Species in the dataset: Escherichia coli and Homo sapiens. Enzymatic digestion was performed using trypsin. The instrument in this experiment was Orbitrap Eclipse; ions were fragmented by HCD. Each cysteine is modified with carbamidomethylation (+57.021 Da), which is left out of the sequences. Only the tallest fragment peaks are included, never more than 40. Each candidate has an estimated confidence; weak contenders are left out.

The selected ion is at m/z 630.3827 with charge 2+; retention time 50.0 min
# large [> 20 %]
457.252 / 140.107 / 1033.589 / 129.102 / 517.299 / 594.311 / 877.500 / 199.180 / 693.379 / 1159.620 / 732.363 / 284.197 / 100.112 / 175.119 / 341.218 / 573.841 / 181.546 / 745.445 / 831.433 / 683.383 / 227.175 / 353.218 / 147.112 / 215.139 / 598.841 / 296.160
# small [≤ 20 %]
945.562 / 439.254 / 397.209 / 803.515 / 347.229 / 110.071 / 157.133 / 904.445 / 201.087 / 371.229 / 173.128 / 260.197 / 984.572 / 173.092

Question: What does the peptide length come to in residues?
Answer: Peptide length = 11 residues.

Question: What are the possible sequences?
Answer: IIGVK(+56.03)VHPGQR - 0.90

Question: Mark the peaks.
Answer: 457.252 -> y(4), 1033.589 -> y(9), 517.299 -> y(9)²⁺, 594.311 -> y(5), 877.500 -> y(7), 199.180 -> a(2), 693.379 -> y(6), 284.197 -> b(3), 175.119 -> y(1), 341.218 -> GVK(+56.03) internal, 573.841 -> y(10)²⁺, 227.175 -> b(2), 439.254 -> y(7)²⁺, 803.515 -> b(7), 110.071 -> H immonium

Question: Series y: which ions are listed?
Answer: y1, y4, y5, y6, y7, y9 and y10.

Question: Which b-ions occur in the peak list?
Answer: b2, b3 and b7.

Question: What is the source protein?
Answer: Extended synaptotagmin-1 (ESYT1, Q9BSJ8, Homo sapiens), residues 193 to 203.

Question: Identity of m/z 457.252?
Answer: The ion y(4) gives the peak at m/z 457.252; it corresponds to the last 4 residues (PGQR), charge 1+.